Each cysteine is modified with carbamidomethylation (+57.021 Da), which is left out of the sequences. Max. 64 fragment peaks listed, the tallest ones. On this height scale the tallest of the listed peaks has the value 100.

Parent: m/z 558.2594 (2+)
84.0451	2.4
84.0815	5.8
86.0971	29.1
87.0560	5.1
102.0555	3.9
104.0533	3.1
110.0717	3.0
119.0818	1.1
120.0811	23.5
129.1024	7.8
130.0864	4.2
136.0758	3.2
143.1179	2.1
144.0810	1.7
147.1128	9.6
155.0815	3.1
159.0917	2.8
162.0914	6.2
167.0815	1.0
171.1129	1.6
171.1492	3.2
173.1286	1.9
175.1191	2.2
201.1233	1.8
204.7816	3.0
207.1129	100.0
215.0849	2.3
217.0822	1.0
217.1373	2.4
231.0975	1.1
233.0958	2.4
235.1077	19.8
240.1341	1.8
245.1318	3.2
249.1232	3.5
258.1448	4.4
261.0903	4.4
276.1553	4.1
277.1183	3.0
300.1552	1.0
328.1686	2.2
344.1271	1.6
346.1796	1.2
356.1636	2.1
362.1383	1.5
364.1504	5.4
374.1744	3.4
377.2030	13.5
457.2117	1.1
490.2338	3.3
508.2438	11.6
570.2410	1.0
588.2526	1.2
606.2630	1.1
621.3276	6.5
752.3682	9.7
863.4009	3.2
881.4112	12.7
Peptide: SFEMIMTEK (99%)
Theoretical neutral mass: 1114.5039 Da
Error: +0.3 ppm
Matched intensity: 86%
Residues whose order the peaks leave open: S1-F2
Fragment matches: {"Imm-E-H2O": 84.0451, "Imm-K-NH3": 84.0815, "Imm-L/I": 86.0971, "Imm-E": 102.0555, "Imm-M": 104.0533, "Imm-F": 120.0811, "y(1)-H2O": 129.1024, "y(1)-NH3": 130.0864, "y(1)": 147.1128, "a(2)": 207.1129, "internal-MT-H2O": 215.0849, "internal-MI-CO": 217.1373, "internal-TE": 231.0975, "internal-MT": 233.0958, "b(2)": 235.1077, "internal-MI": 245.1318, "internal-FE-CO": 249.1232, "y(2)-H2O": 258.1448, "internal-EM": 261.0903, "y(2)": 276.1553, "internal-FE": 277.1183, "internal-IMT-H2O": 328.1686, "internal-MTE-H2O": 344.1271, "internal-IMT": 346.1796, "internal-EMI-H2O": 356.1636, "internal-MTE": 362.1383, "b(3)": 364.1504, "internal-EMI": 374.1744, "y(3)": 377.2030, "y(4)-H2O": 490.2338, "y(4)": 508.2438, "y(5)": 621.3276, "y(6)": 752.3682, "y(7)-H2O": 863.4009, "y(7)": 881.4112}

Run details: The digestion used trypsin. The instrument used was Q Exactive.